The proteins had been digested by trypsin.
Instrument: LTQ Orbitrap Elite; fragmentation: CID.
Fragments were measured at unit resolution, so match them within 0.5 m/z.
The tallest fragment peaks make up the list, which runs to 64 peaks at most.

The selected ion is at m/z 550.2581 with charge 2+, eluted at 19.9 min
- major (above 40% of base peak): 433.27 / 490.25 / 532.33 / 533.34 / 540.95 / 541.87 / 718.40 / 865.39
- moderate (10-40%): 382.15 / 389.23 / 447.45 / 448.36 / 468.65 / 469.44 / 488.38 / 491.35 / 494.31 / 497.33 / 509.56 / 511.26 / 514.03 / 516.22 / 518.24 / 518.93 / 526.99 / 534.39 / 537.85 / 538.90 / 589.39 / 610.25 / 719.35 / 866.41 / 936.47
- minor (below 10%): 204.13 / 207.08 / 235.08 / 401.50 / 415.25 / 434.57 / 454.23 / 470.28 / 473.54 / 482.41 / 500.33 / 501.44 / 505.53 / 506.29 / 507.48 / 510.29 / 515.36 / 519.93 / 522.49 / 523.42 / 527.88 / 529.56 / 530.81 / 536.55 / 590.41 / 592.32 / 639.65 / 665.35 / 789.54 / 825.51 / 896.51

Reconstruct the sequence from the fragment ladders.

The precursor, m/z 550.2581 with charge state 2+, has neutral mass 1098.502 Da.

Beginning at water plus a proton (19.018), read the y ions from the C-terminus:
y2 204.13: +185.11 = possibly A + N, or G + K/Q (order not shown)
y4 389.23: +185.10 = possibly A + N, or G + K/Q (order not shown)
y5 490.25: +101.02 = T
y6 589.39: +99.14 = V
y7 718.40: +129.01 = E
y8 865.39: +146.99 = perhaps F, or M(+15.99)
y9 936.47: +71.08 = A
Last y -> MH+ (whole peptide): 163.04 = Y

From a start of one proton (1.007), the b ions read from the N-terminal end:
b 235.08: +234.07 = a stretch of undetermined residues
b 382.15: +147.07 = perhaps F, or M(+15.99)
b 511.26: +129.11 = E
b 610.25: +98.99 = V
b 825.51: +215.26 = possibly K/Q + S, or N + T (order not shown)
b 896.51: +71.00 = A
Delta mass, final b ion to full peptide (MH+ minus water): 184.99 = possibly A + N, or G + K/Q (order not shown)

Across the two ladders, b 825.51 to the complement of y 389.23: 114.22 = N

So far the sequence reads YA<gap 147.07>EVTNA<gap 185.11>, with masses in place of the unread parts.

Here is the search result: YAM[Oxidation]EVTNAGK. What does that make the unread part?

M[Oxidation] weighs 147.035, for the gap of 147.07.
GK weighs 185.116, for the gap of 185.11.
Its calculated mass is 1098.502 Da, and the precursor gives 1098.502.

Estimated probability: 99%
Assignments: 204.13 = y2; 389.23 = y4; 490.25 = y5; 589.39 = y6; 718.40 = y7; 865.39 = y8; 433.27 = y8²⁺; 936.47 = y9; 235.08 = b2; 382.15 = b3; 511.26 = b4; 610.25 = b5; 825.51 = b7; 896.51 = b8; 592.32 = b5-H2O; 207.08 = a2; 540.95 = p-H2O²⁺; 491.35 = y5+i; 590.41 = y6+i; 719.35 = y7+i; 866.41 = y8+i